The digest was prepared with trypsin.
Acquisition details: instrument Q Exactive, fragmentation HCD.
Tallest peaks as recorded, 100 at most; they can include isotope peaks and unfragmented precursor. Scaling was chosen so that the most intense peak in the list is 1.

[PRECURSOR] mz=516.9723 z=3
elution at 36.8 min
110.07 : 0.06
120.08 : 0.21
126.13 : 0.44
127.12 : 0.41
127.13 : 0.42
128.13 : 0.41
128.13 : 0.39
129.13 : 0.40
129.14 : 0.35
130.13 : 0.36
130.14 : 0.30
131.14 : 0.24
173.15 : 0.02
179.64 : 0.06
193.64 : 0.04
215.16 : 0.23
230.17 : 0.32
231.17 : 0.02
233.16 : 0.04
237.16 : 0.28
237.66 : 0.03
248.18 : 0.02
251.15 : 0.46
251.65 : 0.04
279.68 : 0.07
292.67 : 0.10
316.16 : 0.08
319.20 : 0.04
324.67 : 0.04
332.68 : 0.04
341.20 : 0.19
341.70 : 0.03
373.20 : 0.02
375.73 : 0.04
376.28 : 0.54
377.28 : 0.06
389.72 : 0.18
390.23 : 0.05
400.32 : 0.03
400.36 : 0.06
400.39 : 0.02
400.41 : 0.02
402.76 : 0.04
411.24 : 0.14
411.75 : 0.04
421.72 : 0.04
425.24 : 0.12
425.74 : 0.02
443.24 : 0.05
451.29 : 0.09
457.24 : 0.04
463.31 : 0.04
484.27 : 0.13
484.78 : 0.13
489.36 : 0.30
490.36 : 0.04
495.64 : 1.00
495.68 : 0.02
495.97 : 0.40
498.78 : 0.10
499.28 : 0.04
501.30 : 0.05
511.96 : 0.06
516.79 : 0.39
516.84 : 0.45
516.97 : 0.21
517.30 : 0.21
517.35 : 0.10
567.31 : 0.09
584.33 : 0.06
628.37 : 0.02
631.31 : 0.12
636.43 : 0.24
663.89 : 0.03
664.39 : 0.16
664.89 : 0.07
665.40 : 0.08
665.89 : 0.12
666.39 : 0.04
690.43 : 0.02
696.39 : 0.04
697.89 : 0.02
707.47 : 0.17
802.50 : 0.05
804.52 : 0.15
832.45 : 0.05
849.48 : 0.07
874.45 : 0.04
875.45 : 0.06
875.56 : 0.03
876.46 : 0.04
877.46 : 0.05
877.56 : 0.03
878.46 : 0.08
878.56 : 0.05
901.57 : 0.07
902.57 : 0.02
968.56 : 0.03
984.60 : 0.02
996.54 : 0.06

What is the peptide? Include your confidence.
1. [TMT6plex]-RDM[Oxidation]PPAFIK[TMT6plex], 99%

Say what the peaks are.
120.08 imm F, 126.13 reporter ion, 127.12 reporter ion, 127.13 reporter ion, 128.13 reporter ion, 128.13 reporter ion, 129.13 reporter ion, 129.14 reporter ion, 130.13 reporter ion, 130.14 reporter ion, 131.14 reporter ion, 193.64 b1^2+, 230.17 tag ion, 231.17 tag ion M+1, 251.15 b2^2+, 251.65 b2^2+ M+1, 316.16 b3-17^2+, 324.67 b3^2+, 373.20 b4^2+, 376.28 y1, 377.28 y1 M+1, 402.76 y5^2+, 421.72 b5^2+, 451.29 y6^2+, 457.24 b6^2+, 484.27 b2-17, 489.36 y2, 490.36 y2 M+1, 495.64 parent-64^3+, 495.97 parent-64^3+ M+1, 501.30 b2, 516.97 parent^3+, 584.33 b3-64, 631.31 b3-17, 636.43 y3, 707.47 y4, 804.52 y5, 849.48 b6-64, 901.57 y6, 902.57 y6 M+1, 984.60 y7-64, 996.54 b7-64

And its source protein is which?
Vinculin (Vcl, P85972), residues 72 to 80.

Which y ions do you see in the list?
y1, y2, y3, y4, y5 and y6.

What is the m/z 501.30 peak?
The m/z 501.30 peak is b2, meaning the first 2 residues (RD), charge 1+.

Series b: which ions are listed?
b1, b2, b3, b4, b5 and b6.